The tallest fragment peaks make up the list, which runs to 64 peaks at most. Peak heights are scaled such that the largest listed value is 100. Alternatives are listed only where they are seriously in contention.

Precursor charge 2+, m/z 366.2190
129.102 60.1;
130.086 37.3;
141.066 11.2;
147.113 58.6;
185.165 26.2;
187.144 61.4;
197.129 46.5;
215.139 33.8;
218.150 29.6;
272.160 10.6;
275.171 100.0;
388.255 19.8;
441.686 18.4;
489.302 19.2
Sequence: ELTIGAK
Match confidence: 0.99
Molecular formula: C32H58N8O11
Calculated mass: 730.4225 Da
Error: +1.3 ppm
Share of listed intensity explained: 69%
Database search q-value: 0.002
Source protein: Protein S100-A6 (S100a6, P05964)
Location: 41-47
Protein's organism: Rattus norvegicus
Precursor neutral mass: 730.423 Da
Residues whose order the peaks leave open: E1-L2
Explained peaks: y_1 +K (147.11) | y_2 +A (218.15) | y_3 +G (275.17) | y_4 +I (388.26) | y_5 +T (489.30) | y_1-H2O (129.10) | y_1-NH3 (130.09) | a_2 (215.14) | int(TIG) (272.16)

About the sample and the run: Taxonomy: Rattus norvegicus. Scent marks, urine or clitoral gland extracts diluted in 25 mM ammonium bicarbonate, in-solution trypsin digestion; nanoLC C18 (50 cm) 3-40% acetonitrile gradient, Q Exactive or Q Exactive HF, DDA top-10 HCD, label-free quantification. Experimental condition: method: nanoLC-MS/MS, data-dependent acquisition, label-free. Proteins were cut into peptides with trypsin.